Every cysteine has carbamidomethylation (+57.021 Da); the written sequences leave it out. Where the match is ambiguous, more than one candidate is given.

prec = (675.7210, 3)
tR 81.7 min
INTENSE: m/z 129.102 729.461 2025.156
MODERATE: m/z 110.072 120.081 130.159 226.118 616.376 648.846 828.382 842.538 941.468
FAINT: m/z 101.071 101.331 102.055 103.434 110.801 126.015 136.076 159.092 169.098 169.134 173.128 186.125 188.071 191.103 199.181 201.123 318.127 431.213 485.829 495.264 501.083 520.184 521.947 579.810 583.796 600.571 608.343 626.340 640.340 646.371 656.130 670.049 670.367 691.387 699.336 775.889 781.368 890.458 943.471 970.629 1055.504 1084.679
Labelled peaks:
| m/z | ion |
|---|---|
| 616.38 | y6 |
| 729.46 | y7 +L |
| 842.54 | y8 +L |
| 970.63 | y9 +K |
| 485.83 | y9^2 |
| 1084.68 | y10 +N |
| 699.34 | b6 |
| 828.38 | b7 +E |
| 941.47 | b8 +L |
| 1055.50 | b9 +N |
| 648.85 | b11^2 +KL |
| 583.80 | b10-17^2 |
| 640.34 | b11-17^2 |
| 670.05 | p-17^3 |
| 102.06 | E immonium |
Best match: AIRNDEELNKLLGRVTIA
Chance of being right: 0.90
Next best: nothing close
Modified residues: none; Monoisotopic mass: 2024.1378 Da; Explained intensity: 29%; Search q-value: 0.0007; Precursor neutral mass: 2024.141 Da; Order not shown by the fragments: A1-E6, G13-A18

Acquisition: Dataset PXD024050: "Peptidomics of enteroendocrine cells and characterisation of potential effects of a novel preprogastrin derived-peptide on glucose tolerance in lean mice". Sample species: Mus musculus. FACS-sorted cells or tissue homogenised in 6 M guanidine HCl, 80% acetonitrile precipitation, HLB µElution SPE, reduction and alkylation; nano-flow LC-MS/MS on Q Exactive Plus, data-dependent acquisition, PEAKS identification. These are peptides measured without any protease digest.